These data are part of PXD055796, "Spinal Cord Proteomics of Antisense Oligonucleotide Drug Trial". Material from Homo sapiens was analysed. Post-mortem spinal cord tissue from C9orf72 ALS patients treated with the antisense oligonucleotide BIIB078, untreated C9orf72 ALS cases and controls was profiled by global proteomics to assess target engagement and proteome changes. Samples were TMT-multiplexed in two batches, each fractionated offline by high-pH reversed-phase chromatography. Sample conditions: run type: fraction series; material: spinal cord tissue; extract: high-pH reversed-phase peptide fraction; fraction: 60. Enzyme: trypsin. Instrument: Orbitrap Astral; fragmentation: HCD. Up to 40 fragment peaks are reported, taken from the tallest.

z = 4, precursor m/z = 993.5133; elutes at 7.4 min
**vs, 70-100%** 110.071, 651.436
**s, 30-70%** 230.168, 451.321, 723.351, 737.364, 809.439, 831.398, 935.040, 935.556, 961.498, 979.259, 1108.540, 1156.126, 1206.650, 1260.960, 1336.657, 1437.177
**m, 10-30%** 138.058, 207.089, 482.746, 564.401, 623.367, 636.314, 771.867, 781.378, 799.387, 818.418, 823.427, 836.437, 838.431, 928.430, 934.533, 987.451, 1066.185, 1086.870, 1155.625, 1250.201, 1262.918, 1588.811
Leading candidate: [+304.2071]-SEDSIAGSGVEHSTPDTEPGK[+304.2071]EESWVSIK[+304.2071] (90%)
Mods: a TMTpro tag on the N-terminus, a TMTpro tag on K21 and a TMTpro tag on K29 | Monoisotopic mass: 3970.0265 Da | Precursor error: -0.6 ppm | Bond coverage: 11 of 28 | Species: Homo sapiens | Neutral mass: 3970.024 Da
Fragment annotation: 451.321 y1, 564.401 y2, 651.436 y3, 934.533 y11²⁺, 623.367 y11³⁺, 1155.625 y15²⁺, 636.314 b3, 723.351 b4, 836.437 b5, 1108.540 b9, 1336.657 b11, 737.364 b12²⁺, 831.398 b14²⁺, 818.418 b5-H2O, 771.867 b13-H2O²⁺, 928.430 b16-H2O²⁺, 110.071 imm H, 1156.126 y15²⁺ isotope